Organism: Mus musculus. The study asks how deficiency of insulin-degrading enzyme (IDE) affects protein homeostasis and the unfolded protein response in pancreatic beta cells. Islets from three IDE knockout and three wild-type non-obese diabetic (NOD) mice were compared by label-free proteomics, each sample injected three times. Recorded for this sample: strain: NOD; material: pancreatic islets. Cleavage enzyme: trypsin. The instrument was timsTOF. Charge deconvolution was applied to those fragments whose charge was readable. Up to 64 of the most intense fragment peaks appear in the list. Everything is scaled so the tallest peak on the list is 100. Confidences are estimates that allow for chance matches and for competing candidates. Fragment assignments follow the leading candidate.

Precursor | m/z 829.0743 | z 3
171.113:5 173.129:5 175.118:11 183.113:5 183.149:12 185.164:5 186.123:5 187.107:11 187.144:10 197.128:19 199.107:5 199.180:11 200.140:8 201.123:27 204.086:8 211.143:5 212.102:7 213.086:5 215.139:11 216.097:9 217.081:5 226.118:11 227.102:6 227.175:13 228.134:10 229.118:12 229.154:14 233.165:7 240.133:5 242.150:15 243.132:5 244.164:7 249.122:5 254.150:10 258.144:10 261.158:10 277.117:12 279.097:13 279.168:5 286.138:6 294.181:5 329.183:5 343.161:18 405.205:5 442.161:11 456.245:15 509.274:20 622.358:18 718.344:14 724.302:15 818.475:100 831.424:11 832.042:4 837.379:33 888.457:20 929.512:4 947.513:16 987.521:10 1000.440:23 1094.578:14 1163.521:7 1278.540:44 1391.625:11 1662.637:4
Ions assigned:
294.18 → y2
509.27 → y4
622.36 → y5
818.48 → y7
947.51 → y8
1094.58 → y9
724.30 → b7
837.38 → b8
1000.44 → b9
1163.52 → b10
1278.54 → b11
1391.63 → b12
929.51 → y8-H2O
442.16 → b5-NH3
173.13 → int LS-CO
183.11 → int LS-H2O
197.13 → int PV
199.11 → int EP-CO
201.12 → int LS
216.10 → int SQ
227.10 → int EP
229.12 → int DL
233.17 → int LF-CO
242.15 → int QI
249.12 → int FE-CO
261.16 → int LF
277.12 → int FE
279.10 → int YD
329.18 → int LSQ
Candidates: {"DNSAAHQIYYDLFEPVLSQFK": 0.99}
PTMs: none
Error: +2.0 ppm
Intensity explained: 60%
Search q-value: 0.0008
Protein's organism: Mus musculus
Residues whose order the peaks leave open: D1-Q7, P15-V16, S18-Q19, F20-K21